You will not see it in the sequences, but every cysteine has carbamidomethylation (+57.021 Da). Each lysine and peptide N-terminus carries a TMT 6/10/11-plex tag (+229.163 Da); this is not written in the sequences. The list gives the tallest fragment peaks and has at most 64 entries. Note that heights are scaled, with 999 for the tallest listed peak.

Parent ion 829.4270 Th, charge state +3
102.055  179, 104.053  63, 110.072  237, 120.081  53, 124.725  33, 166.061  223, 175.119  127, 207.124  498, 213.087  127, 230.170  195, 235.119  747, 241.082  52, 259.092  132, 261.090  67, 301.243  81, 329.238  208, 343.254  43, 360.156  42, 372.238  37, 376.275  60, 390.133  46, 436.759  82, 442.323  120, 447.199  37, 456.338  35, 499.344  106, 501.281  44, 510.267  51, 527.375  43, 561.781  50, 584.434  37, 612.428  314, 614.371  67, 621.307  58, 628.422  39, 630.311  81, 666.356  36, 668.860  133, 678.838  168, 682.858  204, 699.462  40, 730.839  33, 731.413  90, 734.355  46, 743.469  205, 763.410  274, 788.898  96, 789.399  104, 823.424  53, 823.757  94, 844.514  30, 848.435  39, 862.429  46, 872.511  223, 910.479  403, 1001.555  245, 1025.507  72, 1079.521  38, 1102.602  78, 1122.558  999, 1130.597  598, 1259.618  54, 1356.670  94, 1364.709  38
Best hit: VLGIMQ[Deamidated]EEPHPDFPGVSTFR
Estimated probability: 99%
Matched intensity: 88% | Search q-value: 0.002 | From protein: Tripartite tricarboxylate transporter substrate binding protein (DQK91_02585, A0A6P1ZQS4) | Position in protein: 217-236 | Neutral mass: 2485.259 Da
Ion assignments: y_1 = 175.119; y_4 = 510.267; y_6 = 666.356; y_7 = 763.410; y_8 = 910.479; y_9 = 1025.507; y_10 = 1122.558; y_10 2+ = 561.781; y_11 = 1259.618; y_11 2+ = 630.311; y_12 = 1356.670; y_12 2+ = 678.838; y_19 2+ = 1079.521; b_1 = 329.238; b_2 = 442.323; b_3 = 499.344; b_4 = 612.428; b_5 = 743.469; b_6 = 872.511; b_7 = 1001.555; b_8 = 1130.597; b_10 = 1364.709; b_10 2+ = 682.858; b_12 2+ = 788.898; b_13 2+ = 862.429; y_11-H2O 2+ = 621.307; y_13-H2O 2+ = 734.355; a_1 = 301.243; a_4 = 584.434; a_6 = 844.514; a_8 = 1102.602; p-H2O 3+ = 823.424; p-NH3 3+ = 823.757; int(PH-CO) = 207.124; int(PD) = 213.087; int(PH) = 235.119; int(Q[Deamidated]E-H2O) = 241.082; int(Q[Deamidated]E) = 259.092; int(MQ[Deamidated]) = 261.090; int(PDF) = 360.156; int(MQ[Deamidated]E) = 390.133; int(PHPD) = 447.199; immonium E = 102.055; immonium M = 104.053; immonium H = 110.072; immonium F = 120.081; cleaved tag = 230.170; b_12 2+ iso1 = 789.399

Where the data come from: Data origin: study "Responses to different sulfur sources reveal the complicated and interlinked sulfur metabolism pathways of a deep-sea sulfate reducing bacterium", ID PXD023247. Species: Oceanidesulfovibrio marinus. Sample conditions: run type: fraction series; strain: CS1; material: cells. enzyme=trypsin. Data were collected with HCD fragmentation on Q Exactive Plus.